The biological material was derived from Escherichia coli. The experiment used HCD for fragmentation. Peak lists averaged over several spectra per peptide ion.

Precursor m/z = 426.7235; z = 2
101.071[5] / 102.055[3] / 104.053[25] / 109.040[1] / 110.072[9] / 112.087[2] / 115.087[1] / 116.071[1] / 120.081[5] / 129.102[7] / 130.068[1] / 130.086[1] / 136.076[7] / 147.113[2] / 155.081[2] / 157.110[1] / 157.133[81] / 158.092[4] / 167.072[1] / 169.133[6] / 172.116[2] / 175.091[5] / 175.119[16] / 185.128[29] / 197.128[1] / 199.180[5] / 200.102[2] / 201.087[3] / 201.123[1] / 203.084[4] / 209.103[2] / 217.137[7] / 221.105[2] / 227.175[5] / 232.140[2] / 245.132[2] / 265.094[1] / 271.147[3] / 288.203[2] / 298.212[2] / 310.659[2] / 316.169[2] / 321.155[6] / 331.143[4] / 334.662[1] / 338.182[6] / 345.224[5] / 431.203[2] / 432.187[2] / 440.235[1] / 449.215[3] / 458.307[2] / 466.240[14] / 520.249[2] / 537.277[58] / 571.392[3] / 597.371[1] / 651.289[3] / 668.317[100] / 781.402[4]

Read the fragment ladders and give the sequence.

A neutral mass of 851.432 Da follows from the precursor at m/z 426.7235 with charge 2+.

Series: y; read from: C-terminus; start: water plus a proton (19.018):
y1 175.119: +156.101 = R
y2 338.182: +163.063 = Y
y3 466.240: +128.058 = Q
y4 537.277: +71.037 = A
y5 668.317: +131.040 = M
y6 781.402: +113.085 = L/I
Last y ion to whole peptide (MH+): 71.04 = A

b series, read from the N-terminus, starting from a proton (1.007):
b2 185.128: +184.121 = a gap that fits A + L/I (order open)
b3 316.169: +131.041 = M

Matched to ALMAQYR, 851.432 Da calc. The ladders do not distinguish L from I.

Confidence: 99%
Peak labels:
101.071  Q immonium
104.053  M immonium
112.087  R-NH3 immonium
136.076  Y immonium
157.110  y1-H2O
157.133  a2
158.092  y1-NH3
175.091  int(MA-CO)
175.119  y1
185.128  b2
200.102  int(AQ)
203.084  int(MA)
217.137  int(LM-CO)
245.132  int(LM)
316.169  b3
321.155  y2-NH3
331.143  int(MAQ)
334.662  y5^2
338.182  y2
449.215  y3-NH3
466.240  y3
520.249  y4-NH3
537.277  y4
651.289  y5-NH3
668.317  y5
781.402  y6